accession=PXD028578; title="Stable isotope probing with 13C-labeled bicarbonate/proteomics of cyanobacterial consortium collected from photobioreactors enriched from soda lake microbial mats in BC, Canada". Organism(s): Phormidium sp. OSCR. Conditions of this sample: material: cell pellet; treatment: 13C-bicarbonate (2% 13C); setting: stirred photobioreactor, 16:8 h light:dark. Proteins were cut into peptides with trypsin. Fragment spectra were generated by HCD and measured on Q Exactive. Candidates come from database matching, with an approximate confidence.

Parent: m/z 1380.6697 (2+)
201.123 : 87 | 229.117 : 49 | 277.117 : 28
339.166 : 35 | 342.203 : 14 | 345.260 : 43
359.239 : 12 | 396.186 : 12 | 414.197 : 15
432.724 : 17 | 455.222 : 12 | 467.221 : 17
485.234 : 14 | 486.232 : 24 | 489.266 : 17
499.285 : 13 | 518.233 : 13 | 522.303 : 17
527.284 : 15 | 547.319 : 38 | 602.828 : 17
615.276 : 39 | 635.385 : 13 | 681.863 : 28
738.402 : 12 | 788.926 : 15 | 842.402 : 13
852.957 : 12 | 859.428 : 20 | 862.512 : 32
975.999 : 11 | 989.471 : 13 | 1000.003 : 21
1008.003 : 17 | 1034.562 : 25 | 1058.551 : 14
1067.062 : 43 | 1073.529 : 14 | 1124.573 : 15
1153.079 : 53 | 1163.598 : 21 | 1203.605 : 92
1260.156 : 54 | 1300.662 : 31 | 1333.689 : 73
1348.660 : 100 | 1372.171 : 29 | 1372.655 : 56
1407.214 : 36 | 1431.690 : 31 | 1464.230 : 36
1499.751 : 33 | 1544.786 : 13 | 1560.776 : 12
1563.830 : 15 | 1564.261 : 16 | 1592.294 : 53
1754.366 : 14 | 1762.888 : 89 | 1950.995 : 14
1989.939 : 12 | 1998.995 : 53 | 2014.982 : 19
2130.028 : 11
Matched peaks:
339.166,b3
359.239,y3
455.222,int(PTGGAA)
486.232,b4
522.303,y4
615.276,b5
635.385,y5
862.512,y7
1000.003,y19++
1034.562,y9
1073.529,y20++
1163.598,y10
1300.662,y11
1348.660,prec-CH4SO++
1431.690,y12
1544.786,y13
1998.995,y19
Best match: [Gln->pyro-Glu]-QQVFEM[Oxidation]PTGGAAIMHEGDNLLYLAR
Match confidence: 0.85
Close rivals: other, probability 0.15
Molecular formula: C121H186N32O38S2 | Mass error: +7.3 ppm | Intensity explained: 27% | Bond coverage: 13 of 24 | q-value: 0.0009 | Precursor neutral mass: 2759.325 Da | Order not shown by the fragments: Q1-V3, P7-A12, G17-D18, N19-L20, L23-R25